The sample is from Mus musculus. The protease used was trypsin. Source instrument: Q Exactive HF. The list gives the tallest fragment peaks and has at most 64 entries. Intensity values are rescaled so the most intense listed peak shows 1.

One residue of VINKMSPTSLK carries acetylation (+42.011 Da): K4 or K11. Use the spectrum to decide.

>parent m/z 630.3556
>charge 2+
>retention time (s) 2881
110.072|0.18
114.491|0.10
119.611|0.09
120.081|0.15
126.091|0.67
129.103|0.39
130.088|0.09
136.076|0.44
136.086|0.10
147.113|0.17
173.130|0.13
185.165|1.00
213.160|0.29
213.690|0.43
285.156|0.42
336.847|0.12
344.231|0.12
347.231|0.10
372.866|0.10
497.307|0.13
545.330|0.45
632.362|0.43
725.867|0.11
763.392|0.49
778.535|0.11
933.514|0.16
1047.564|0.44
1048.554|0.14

K4 carries the modification: VINK[Acetyl]MSPTSLK. Evidence: y_5 at 545.330, y_6 at 632.362 and y_7 at 763.392. Fits K4. Does not fit K11.

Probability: 0.99
Peak labels: 147.113 [y_1], 347.231 [y_3], 545.330 [y_5], 632.362 [y_6], 763.392 [y_7], 933.514 [y_8], 1047.564 [y_9], 213.160 [b_2], 497.307 [b_4], 129.103 [y_1-H2O], 130.088 [y_1-NH3], 185.165 [a_2], 285.156 [internal NK[Acetyl]], 126.091 [imm. K(ac)-NH3]